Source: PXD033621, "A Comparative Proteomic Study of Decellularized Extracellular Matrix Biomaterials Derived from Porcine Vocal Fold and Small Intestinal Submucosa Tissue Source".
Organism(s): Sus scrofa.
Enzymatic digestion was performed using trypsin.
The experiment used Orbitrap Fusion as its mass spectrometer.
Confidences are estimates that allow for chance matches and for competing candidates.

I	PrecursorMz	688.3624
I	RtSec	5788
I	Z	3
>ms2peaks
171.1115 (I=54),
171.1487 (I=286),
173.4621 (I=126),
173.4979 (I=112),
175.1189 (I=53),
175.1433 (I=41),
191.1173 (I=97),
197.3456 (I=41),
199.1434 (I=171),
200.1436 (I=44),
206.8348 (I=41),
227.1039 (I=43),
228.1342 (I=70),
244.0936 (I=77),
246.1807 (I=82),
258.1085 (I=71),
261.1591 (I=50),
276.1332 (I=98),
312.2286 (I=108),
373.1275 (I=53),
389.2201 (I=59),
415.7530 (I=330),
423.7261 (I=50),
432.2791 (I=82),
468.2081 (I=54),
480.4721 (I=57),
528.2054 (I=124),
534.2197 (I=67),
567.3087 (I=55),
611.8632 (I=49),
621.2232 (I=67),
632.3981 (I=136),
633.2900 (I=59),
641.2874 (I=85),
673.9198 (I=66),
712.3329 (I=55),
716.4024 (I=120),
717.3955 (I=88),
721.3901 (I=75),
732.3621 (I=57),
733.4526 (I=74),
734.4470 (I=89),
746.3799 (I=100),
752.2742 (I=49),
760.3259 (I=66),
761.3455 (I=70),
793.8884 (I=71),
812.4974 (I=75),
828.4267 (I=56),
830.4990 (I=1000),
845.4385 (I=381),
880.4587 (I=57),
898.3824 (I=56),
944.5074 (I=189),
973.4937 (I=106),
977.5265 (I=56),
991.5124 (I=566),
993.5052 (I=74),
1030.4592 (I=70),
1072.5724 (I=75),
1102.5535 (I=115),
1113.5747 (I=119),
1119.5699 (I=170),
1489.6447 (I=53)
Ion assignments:
171.1487 → a2
199.1434 → b2
228.1342 → int VQ
246.1807 → y2
258.1085 → int QE
261.1591 → int IF
276.1332 → int FQ
312.2286 → b3
389.2201 → int IFQ
415.7530 → y8++
432.2791 → y4
534.2197 → int FQEE
632.3981 → y6
716.4024 → b6
733.4526 → y7
793.8884 → y14-H2O++
812.4974 → y8-H2O
830.4990 → y8
845.4385 → b7
944.5074 → b8
973.4937 → y9-H2O
991.5124 → y9
1072.5724 → b9
1102.5535 → y10-NH3
1119.5699 → y10
What it could be:
1) VVIFQEEVQC(+58.01)PTSLSVVK [0.99]
Molecular formula: C92H151N21O30S; Monoisotopic mass: 2062.0656 Da; Precursor error: -0.1 ppm; Bonds covered: 11 of 17; Precursor neutral mass: 2062.065 Da; Order not shown by the fragments: F4-E6, S13-L14, S15-V16, V17-K18